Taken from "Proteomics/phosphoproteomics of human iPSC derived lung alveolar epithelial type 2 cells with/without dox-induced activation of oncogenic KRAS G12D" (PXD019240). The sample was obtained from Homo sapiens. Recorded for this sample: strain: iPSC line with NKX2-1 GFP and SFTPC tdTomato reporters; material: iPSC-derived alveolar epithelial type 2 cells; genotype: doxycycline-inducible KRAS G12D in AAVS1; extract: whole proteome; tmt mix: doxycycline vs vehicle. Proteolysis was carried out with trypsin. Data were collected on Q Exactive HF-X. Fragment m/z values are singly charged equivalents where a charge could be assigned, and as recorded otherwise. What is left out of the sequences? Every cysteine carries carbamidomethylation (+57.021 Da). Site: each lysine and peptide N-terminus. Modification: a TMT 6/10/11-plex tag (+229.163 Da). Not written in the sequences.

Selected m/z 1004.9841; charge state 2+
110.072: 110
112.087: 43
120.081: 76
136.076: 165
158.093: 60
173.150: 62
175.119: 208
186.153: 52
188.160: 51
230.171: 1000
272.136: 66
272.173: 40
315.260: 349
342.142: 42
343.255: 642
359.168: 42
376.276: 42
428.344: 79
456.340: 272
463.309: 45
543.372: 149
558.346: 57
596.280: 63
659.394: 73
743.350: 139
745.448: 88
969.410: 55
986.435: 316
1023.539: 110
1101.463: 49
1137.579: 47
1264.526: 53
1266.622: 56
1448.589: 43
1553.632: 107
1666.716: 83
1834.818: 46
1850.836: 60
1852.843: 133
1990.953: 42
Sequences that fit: {"LISW[Oxidation]YDNEFGYSNR": "90%"}
Mods: oxidation on W4
Elemental formula: C89[13C]4H130N21[15N]O28
Intensity explained: 84%
Taxon: Homo sapiens
Measured neutral mass: 2007.954 Da
Order not shown by the fragments: G10-N13
Assigned peaks:
110.072: 110 n/a
112.087: 43 imm(R-NH3)
120.081: 76 imm(F)
136.076: 165 imm(Y)
158.093: 60 y1-NH3
173.150: 62 n/a
175.119: 208 y1
186.153: 52 n/a
188.160: 51 n/a
230.171: 1000 intact tag
272.136: 66 y2-NH3
272.173: 40 n/a
315.260: 349 a1
342.142: 42 n/a
343.255: 642 b1
359.168: 42 y3-NH3
376.276: 42 n/a
428.344: 79 a2
456.340: 272 b2
463.309: 45 n/a
543.372: 149 b3
558.346: 57 n/a
596.280: 63 y5
659.394: 73 n/a
743.350: 139 y6
745.448: 88 b4
969.410: 55 y8-NH3
986.435: 316 y8
1023.539: 110 b6
1101.463: 49 y9
1137.579: 47 b7
1264.526: 53 y10
1266.622: 56 b8
1448.589: 43 y11-H2O
1553.632: 107 y12
1666.716: 83 y13
1834.818: 46 n/a
1850.836: 60 n/a
1852.843: 133 n/a
1990.953: 42 n/a